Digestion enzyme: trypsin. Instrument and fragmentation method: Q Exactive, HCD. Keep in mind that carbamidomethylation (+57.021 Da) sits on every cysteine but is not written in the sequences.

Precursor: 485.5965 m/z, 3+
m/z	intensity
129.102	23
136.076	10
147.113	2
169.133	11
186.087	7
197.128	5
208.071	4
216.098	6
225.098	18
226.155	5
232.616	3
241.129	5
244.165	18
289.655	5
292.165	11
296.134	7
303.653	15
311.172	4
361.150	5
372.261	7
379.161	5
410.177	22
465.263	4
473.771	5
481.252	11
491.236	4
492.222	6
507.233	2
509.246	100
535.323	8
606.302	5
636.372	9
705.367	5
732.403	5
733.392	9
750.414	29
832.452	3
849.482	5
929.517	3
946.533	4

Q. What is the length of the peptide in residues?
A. It has 13 residues.

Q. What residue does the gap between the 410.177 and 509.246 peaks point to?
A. For a gap of 99.069, the match is valine (V), with residue mass 99.068.

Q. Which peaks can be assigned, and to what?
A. 147.113: y1+ +K, 244.165: y2+ +P, 372.261: y3+ +K, 535.323: y4+ +Y, 636.372: y5+ +T, 750.414: y6+ +N, 849.482: y7+ +V, 946.533: y8+ +P, 473.771: y8++, 225.098: b2+ +SH, 296.134: b3+ +A, 410.177: b4+ +N, 509.246: b5+ +V, 606.302: b6+ +P, 303.653: b6++, 705.367: b7+ +V, 129.102: y1-H2O+, 226.155: y2-H2O+, 732.403: y6-H2O+, 733.392: y6-NH3+, 832.452: y7-NH3+, 491.236: b5-H2O+, 492.222: b5-NH3+, 481.252: a5+, 169.133: internal VP-CO, 186.087: internal AN, 197.128: internal VP, 216.098: internal NT, 292.165: internal YK, 311.172: internal NVP, 361.150: internal NTY-H2O, 379.161: internal NTY, 136.076: immonium Y

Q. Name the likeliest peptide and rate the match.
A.
1) SHANVPVNTYKPK (confidence 99%)